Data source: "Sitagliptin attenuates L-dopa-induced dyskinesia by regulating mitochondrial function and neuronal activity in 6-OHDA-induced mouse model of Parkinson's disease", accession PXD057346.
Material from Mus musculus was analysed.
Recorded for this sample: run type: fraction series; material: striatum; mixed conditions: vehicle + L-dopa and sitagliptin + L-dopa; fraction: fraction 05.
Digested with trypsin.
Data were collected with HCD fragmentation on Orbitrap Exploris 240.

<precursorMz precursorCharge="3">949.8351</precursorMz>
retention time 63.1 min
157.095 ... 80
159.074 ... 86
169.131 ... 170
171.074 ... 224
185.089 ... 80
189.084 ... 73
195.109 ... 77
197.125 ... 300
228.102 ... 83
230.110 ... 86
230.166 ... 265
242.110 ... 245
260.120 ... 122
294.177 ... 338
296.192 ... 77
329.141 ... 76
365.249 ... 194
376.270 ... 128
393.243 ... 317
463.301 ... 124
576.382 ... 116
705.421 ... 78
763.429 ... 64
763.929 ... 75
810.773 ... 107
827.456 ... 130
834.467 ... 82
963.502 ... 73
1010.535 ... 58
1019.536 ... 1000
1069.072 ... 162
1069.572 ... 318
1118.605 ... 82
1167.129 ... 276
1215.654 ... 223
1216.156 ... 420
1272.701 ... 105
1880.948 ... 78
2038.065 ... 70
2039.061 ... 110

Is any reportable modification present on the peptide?
Yes. What should be reported: a TMT 6/10/11-plex tag on K25.

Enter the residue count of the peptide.
It has 25 residues.

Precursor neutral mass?
The value is 2846.483 Da, the product of (m/z − 1.00728) and 3.

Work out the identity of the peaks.
376.270  y1 +K(tmt)
463.301  y2 +S
576.382  y3 +L
705.421  y4 +E
834.467  y5 +E
963.502  y6 +E
1272.701  y9 +PIV
763.429  y11 2+ +PR
827.456  y12 2+ +Q
2038.065  y16
1019.536  y16 2+
1069.072  y17 2+ +V
1118.605  y18 2+ +V
1167.129  y19 2+ +P
1215.654  y20 2+ +P
189.084  b2 +TS
260.120  b3 +A
1010.535  y16-H2O 2+
171.074  b2-H2O
242.110  b3-H2O
157.095  int SP-CO
159.074  int SA
169.131  int PV-CO
185.089  int SP
195.109  int PP
197.125  int PV
230.110  int SAA
294.177  int PPV
296.192  int PVV
329.141  int AEQ
393.243  int PPVV
230.166  whole tag
763.929  y11 2+ isotope
1069.572  y17 2+ isotope
1216.156  y20 2+ isotope
2039.061  y16 isotope

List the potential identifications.
TSAASPPVVPSAEQPRPIVEEELSK(tmt)
Probability correct: 99%

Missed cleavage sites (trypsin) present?
The peptide contains none.